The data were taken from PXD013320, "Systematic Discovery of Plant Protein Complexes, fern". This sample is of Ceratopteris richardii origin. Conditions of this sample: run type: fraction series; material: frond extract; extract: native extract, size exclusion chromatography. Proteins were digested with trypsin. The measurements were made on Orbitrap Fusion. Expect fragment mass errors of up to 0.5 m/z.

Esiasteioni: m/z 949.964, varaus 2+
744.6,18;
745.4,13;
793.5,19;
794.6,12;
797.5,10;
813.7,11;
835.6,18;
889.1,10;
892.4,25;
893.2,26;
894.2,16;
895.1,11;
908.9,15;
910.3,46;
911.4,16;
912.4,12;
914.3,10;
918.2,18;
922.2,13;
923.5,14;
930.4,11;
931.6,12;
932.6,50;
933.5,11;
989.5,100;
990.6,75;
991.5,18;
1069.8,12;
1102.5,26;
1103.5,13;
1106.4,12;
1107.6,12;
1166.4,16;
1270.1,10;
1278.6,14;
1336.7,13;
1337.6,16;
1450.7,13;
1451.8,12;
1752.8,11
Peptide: SDM(+15.99)VNSM(+15.99)IPVYQELLK
Assignment confidence: good
PTMs: oxidation on M3 and oxidation on M7; Molecular formula: C82H135N19O28S2; Theoretical neutral mass: 1897.9165 Da; Matched intensity: 55%; Cleavages seen: 7 of 15; Protein: Carboxypeptidase (KP509_18G008000, A0A8T2SRQ9); Protein positions: 399-414; Neutral mass: 1897.913 Da; Order not fixed by the main ion series: S1-V4, S6-M7, Y11-L15
Fragment annotation: y6+ = 793.5; y6+ isotope = 794.6; y7+ = 892.4; b8-NH3+ = 893.2; b8-NH3+ isotope = 894.2; b8+ = 910.3; b8+ isotope = 911.4; y8+ = 989.5; y8+ isotope = 990.6; y9+ = 1102.5; y9+ isotope = 1103.5; b10+ = 1106.4; y11+ = 1336.7; y12+ = 1450.7; y12+ isotope = 1451.8; b15+ = 1752.8